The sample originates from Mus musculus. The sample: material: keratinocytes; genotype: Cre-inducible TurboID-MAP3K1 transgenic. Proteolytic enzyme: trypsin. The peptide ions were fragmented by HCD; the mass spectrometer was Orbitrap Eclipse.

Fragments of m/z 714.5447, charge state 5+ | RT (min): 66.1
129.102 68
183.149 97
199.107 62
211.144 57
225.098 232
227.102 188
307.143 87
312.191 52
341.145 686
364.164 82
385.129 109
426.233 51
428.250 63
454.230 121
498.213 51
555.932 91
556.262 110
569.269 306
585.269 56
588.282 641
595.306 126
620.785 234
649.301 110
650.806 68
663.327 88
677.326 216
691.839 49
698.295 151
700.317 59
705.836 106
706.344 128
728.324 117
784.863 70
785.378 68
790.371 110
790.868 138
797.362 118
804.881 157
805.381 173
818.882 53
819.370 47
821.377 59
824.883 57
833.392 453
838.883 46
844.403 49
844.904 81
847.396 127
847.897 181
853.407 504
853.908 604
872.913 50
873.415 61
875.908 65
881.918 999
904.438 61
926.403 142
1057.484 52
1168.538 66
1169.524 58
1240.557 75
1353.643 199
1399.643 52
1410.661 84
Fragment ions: y2 +C[Carbamidomethyl]K = 307.143, y6 = 821.377, y9 +FAE = 1168.538, y12++ +TAD = 728.324, y13++ +L = 784.863, y14++ +P = 833.392, y14+++ = 555.932, y15++ +P = 881.918, y15+++ = 588.282, b2 +SH = 225.098, b3 +C[Carbamidomethyl] = 385.129, b4 +I = 498.213, b6 +AE = 698.295, b7 +V = 797.362, b8 +E = 926.403, b10 +KD = 1169.524, b10++ = 585.269, b11 +A = 1240.557, b11++ = 620.785, b12 +I = 1353.643, b12++ = 677.326, b14++ +PE = 790.371, b15++ +N = 847.396, y1-H2O = 129.102, y14-NH3++ = 824.883, y15-H2O++ = 872.913, y15-NH3++ = 873.415, b15-NH3++ = 838.883, int IP-CO = 183.149, int PE-CO = 199.107, int IP = 211.144, int PE = 227.102, int PLT = 312.191, int PEN = 341.145, int KDAI = 428.250, int IPEN = 454.230, int PPLTAD = 595.306, y14+++ M+1 = 556.262, b14++ M+1 = 790.868, b15++ M+1 = 847.897
Putative peptide: SHC[Carbamidomethyl]IAEVEKDAIPENLPPLTADFAEDKD[Carbamidomethyl]VC[Carbamidomethyl]K 45% or SHC[Carbamidomethyl]IAEVEKDAIPENLPPLTADFAEDK[Carbamidomethyl]DVC[Carbamidomethyl]K 20% or SHC[Carbamidomethyl]IAEVEKDAIPENLPPLTADFAED[Carbamidomethyl]KDVC[Carbamidomethyl]K 5%
Localization is not certain.
Neutral mass: 3567.687 Da